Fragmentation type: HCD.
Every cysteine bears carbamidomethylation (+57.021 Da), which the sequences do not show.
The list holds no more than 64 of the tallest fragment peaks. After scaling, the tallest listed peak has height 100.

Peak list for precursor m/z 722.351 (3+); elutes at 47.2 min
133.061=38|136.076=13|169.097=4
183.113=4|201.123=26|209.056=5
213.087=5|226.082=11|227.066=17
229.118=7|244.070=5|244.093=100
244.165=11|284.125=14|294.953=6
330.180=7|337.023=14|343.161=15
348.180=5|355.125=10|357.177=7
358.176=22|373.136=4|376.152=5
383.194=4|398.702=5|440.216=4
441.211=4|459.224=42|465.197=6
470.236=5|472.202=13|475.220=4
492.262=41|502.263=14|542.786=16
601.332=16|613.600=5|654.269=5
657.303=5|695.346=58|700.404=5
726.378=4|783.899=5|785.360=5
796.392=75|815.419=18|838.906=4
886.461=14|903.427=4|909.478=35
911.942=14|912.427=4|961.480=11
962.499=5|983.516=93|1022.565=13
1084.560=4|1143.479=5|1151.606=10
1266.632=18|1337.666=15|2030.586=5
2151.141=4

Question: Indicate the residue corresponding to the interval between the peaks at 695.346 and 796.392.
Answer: With a residue mass of 101.048, threonine (T) matches the gap of 101.046.

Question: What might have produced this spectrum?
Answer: DQVEQDLADELITPQGHEK
Estimated confidence: secure, 99%

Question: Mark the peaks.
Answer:
int VE-CO 201.123
b2-H2O 226.082
b2-NH3 227.066
int VE 229.118
b2 244.093
b3 343.161
y6++ 348.180
int EQD-H2O 355.125
int QVE 357.177
int EQD 373.136
y7++ 398.702
y4 470.236
b4 472.202
y6 695.346
y7 796.392
y15-NH3++ 838.906
y16-NH3++ 903.427
y8 909.478
y16++ 911.942
y17++ 961.480
y9 1022.565
b10 1143.479
y10 1151.606
y11 1266.632
y12 1337.666